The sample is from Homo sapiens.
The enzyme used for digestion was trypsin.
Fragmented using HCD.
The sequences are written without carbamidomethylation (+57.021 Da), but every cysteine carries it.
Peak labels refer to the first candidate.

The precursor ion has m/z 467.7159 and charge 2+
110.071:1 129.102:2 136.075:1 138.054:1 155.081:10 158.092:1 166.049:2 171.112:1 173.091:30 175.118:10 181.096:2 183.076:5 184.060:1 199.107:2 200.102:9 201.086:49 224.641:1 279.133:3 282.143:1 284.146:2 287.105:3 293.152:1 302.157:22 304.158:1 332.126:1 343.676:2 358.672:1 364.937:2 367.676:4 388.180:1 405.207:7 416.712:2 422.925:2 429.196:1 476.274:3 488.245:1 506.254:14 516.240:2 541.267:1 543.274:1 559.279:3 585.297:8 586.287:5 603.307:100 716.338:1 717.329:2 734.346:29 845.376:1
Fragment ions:
* 158.092 = y1-NH3
* 171.112 = int PT-CO
* 173.091 = a2
* 175.118 = y1
* 181.096 = int PT-H2O
* 183.076 = b2-H2O
* 184.060 = b2-NH3
* 199.107 = int PT
* 201.086 = b2
* 293.152 = y5-H2O++
* 302.157 = y5++
* 304.158 = y2
* 332.126 = b3
* 358.672 = y6-H2O++
* 367.676 = y6++
* 388.180 = y3-NH3
* 405.207 = y3
* 429.196 = int PTTE
* 488.245 = y4-H2O
* 506.254 = y4
* 585.297 = y5-H2O
* 603.307 = y5
* 716.338 = y6-H2O
* 734.346 = y6
* 845.376 = y7-H2O
Peptide candidates:
* AQ(+0.98)MPTTER (confident, 99%)
PTMs: deamidation on Q2; Chemical formula: C37H63N11O15S; Theoretical neutral mass: 933.4226 Da; Intensity explained: 83%; From protein: Caspase-1 (CASP1, P29466); Protein positions: 384-391; Taxon: Homo sapiens; Neutral mass: 933.417 Da; Order taken from the database: A1-Q2